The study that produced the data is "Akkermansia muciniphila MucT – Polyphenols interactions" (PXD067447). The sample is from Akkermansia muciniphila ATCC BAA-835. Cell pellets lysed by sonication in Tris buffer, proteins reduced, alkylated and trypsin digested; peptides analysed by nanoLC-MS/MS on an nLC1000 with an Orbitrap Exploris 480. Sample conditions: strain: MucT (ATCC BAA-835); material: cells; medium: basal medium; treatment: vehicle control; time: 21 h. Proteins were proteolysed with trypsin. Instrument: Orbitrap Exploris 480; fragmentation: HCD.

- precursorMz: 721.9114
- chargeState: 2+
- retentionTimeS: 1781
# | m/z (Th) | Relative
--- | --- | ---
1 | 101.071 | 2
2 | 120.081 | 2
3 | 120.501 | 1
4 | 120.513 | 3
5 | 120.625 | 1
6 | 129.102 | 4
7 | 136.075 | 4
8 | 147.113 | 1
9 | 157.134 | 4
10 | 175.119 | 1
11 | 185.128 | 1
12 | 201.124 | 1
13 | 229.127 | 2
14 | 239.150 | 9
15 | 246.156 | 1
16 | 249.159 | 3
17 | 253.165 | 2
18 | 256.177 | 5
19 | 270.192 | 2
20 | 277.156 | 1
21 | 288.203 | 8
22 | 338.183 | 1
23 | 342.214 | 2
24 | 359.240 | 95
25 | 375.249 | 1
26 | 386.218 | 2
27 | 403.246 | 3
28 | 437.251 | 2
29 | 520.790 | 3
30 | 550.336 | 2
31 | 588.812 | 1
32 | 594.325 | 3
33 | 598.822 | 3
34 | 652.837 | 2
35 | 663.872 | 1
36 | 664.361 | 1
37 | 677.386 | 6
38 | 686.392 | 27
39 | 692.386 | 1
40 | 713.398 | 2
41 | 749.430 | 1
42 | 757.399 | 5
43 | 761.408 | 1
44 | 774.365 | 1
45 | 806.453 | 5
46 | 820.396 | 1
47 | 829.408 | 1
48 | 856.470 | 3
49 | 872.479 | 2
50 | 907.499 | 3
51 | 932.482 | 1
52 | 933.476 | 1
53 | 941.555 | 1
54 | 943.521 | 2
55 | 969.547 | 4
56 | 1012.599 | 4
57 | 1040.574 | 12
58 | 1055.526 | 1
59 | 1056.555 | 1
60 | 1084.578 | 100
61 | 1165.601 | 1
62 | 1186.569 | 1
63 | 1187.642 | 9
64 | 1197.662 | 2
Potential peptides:
  VRFPAGEVIDIRA | 99%
Elemental formula: C65H107N19O18
Calculated mass: 1441.8041 Da
Error: +2.8 ppm
Cleavages seen: 10 of 12
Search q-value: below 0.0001
Protein: Nitroreductase (Amuc_2137, B2UPR8)
Taxon: Akkermansia muciniphila
Measured neutral mass: 1441.808 Da
Stretches of unproven order: V1-R2, G6-E7
Labelled peaks: 120.081 = imm(F) | 229.127 = y2-NH3 | 239.150 = b2-NH3 | 246.156 = y2 | 256.177 = b2 | 270.192 = int IR | 342.214 = y3-NH3 | 359.240 = y3 | 375.249 = a3 | 386.218 = b3-NH3 | 403.246 = b3 | 520.790 = y10(2+) | 594.325 = y11(2+) | 677.386 = b12(2+) | 713.398 = parent-NH3(2+) | 757.399 = b7 | 856.470 = b8 | 872.479 = y8 | 941.555 = a9 | 943.521 = y9 | 969.547 = b9 | 1040.574 = y10 | 1084.578 = b10 | 1187.642 = y11 | 1197.662 = b11
Looks chimeric with: AIDTLKLEGDEATGAQIVYR, charge 3, m/z 721.71; its peaks: 175.119 = y1 | 185.128 = b2 | 338.183 = y2 | 437.251 = y3 | 550.336 = y4 | 749.430 = y6 | 806.453 = y7 | 907.499 = y8 | 1056.555 = b10